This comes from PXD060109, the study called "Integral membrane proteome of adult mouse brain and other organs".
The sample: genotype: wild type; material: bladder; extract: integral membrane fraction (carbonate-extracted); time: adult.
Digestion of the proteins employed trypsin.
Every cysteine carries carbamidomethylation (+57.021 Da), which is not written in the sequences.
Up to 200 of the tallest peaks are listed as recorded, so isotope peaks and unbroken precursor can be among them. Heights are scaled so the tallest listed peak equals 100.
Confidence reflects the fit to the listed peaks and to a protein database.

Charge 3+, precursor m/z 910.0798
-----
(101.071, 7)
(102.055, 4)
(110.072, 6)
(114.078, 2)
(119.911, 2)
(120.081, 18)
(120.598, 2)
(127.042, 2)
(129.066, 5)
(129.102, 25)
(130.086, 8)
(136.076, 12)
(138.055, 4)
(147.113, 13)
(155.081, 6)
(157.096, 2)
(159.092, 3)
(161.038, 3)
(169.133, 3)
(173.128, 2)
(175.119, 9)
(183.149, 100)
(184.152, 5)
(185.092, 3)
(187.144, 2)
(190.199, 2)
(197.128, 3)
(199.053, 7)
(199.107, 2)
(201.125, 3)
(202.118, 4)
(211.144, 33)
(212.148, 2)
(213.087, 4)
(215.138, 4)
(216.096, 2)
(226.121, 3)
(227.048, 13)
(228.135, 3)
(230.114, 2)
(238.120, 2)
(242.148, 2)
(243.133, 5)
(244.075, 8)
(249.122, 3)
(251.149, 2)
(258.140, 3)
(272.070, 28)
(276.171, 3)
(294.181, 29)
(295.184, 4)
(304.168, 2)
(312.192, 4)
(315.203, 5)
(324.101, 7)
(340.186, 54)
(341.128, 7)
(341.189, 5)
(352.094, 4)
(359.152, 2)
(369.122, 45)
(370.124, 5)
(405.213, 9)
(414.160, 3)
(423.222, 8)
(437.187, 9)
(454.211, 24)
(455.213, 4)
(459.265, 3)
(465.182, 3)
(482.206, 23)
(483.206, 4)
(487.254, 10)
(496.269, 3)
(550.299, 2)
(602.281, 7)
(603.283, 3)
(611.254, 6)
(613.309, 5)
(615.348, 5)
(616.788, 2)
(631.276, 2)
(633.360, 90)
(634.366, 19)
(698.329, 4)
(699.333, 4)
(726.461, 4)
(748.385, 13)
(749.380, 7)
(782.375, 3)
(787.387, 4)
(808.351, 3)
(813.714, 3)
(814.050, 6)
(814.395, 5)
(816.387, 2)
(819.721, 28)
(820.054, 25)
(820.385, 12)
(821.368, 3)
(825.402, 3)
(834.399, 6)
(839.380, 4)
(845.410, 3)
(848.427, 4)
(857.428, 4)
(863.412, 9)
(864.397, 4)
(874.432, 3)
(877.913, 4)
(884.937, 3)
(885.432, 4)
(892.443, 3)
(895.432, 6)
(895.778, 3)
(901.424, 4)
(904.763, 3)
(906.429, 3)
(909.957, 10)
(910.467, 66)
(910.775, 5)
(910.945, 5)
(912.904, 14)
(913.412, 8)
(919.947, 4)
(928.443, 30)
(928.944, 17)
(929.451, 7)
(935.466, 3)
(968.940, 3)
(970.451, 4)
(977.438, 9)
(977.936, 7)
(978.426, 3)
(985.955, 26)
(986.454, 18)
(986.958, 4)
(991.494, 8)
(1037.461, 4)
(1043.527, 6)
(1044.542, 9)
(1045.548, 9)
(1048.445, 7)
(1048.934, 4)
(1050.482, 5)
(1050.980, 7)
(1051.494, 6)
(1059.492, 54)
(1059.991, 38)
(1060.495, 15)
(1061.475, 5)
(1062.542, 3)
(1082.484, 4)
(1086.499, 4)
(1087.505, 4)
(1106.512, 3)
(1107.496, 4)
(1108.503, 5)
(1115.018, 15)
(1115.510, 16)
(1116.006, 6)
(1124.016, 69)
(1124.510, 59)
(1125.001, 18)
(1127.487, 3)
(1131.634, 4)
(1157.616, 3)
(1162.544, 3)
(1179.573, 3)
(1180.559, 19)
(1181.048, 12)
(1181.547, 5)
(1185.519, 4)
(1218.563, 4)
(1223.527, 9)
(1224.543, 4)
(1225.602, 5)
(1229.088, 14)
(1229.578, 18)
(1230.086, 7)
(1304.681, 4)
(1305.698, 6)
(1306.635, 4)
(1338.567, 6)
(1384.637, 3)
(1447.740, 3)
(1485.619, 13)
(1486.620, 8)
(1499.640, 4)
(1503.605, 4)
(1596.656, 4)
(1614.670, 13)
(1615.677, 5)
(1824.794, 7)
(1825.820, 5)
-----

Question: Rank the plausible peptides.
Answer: CQ(-nh3)PIEFDSTGNRDYAKDDPLEFK (prob. 0.90)

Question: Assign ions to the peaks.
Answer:
147.113	y1
294.181	y2
423.222	y3
633.360	y5
748.385	y6
863.412	y7
1062.542	y9
1225.602	y10
613.309	y10 2+
834.399	y14 2+
884.937	y15 2+
928.443	y16 2+
985.955	y17 2+
1059.492	y18 2+
1124.016	y19 2+
1180.559	y20 2+
1229.088	y21 2+
819.721	y21 3+
272.070	b2
369.122	b3
482.206	b4
611.254	b5
1503.605	b13
1048.445	b18 2+
129.102	y1-H2O
130.086	y1-NH3
276.171	y2-H2O
405.213	y3-H2O
615.348	y5-H2O
845.410	y7-H2O
487.254	y8-H2O 2+
1044.542	y9-H2O
825.402	y14-H2O 2+
977.438	y17-NH3 2+
1050.482	y18-H2O 2+
1115.018	y19-H2O 2+
352.094	b3-NH3
465.182	b4-NH3
1485.619	b13-H2O
244.075	a2
341.128	a3
454.211	a4
183.149	PI-CO internal
185.092	DP-CO internal
211.144	PI internal
213.087	DP internal
215.138	IE-CO internal
243.133	IE internal
340.186	PIE internal
455.213	DPLE internal
602.281	PIEFD internal
102.055	imm. E
120.081	imm. F
136.076	imm. Y
184.152	PI-CO internal 13C
212.148	PI internal 13C
295.184	y2 13C
341.189	PIE internal 13C
370.124	b3 13C
483.206	b4 13C
603.283	PIEFD internal 13C
634.366	y5 13C
820.054	y21 3+ 13C
820.385	y21 3+ 13C2
885.432	y15 2+ 13C
928.944	y16 2+ 13C
929.451	y16 2+ 13C2
977.936	y17-NH3 2+ 13C
986.454	y17 2+ 13C
986.958	y17 2+ 13C2
1045.548	y9-H2O 13C
1050.980	y18-H2O 2+ 13C
1059.991	y18 2+ 13C
1060.495	y18 2+ 13C2
1115.510	y19-H2O 2+ 13C
1116.006	y19-H2O 2+ 13C2
1124.510	y19 2+ 13C
1125.001	y19 2+ 13C2
1486.620	b13-H2O 13C